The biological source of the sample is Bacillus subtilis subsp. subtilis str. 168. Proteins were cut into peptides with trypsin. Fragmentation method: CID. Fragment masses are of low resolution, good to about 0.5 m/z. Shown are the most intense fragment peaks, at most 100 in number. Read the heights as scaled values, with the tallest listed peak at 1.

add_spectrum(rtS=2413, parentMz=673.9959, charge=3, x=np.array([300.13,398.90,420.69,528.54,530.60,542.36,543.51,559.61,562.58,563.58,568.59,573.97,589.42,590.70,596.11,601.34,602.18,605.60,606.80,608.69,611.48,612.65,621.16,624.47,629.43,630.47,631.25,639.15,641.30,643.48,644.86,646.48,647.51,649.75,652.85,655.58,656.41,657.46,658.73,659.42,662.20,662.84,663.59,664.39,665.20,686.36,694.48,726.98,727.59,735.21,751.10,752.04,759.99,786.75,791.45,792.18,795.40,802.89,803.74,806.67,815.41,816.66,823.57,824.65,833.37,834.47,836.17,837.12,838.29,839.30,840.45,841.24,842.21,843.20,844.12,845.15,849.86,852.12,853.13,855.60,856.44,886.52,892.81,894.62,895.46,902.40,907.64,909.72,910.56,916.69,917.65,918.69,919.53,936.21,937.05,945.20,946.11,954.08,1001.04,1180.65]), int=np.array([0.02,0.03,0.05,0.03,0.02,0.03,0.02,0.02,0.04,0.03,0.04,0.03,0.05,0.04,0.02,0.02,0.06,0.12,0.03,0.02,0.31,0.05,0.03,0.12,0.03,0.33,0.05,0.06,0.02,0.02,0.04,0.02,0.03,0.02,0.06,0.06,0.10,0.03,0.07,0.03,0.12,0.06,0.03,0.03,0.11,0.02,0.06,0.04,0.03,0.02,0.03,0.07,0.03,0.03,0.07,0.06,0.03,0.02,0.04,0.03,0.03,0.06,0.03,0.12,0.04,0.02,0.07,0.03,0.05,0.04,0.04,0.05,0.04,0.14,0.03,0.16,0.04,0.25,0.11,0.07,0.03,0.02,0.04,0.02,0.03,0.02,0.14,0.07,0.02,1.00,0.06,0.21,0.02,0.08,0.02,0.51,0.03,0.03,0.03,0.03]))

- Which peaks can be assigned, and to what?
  [(1180.65, "y11+"), (845.15, "y17++"), (918.69, "y18++"), (852.12, "b17++"), (916.69, "b18++"), (611.48, "b18+++"), (945.20, "b19++"), (630.47, "b19+++"), (843.20, "b17-H2O++"), (907.64, "b18-H2O++"), (605.60, "b18-H2O+++"), (624.47, "b19-H2O+++")]

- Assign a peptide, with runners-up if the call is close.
  SPFGGGVHTPELHADSLEGL (secure)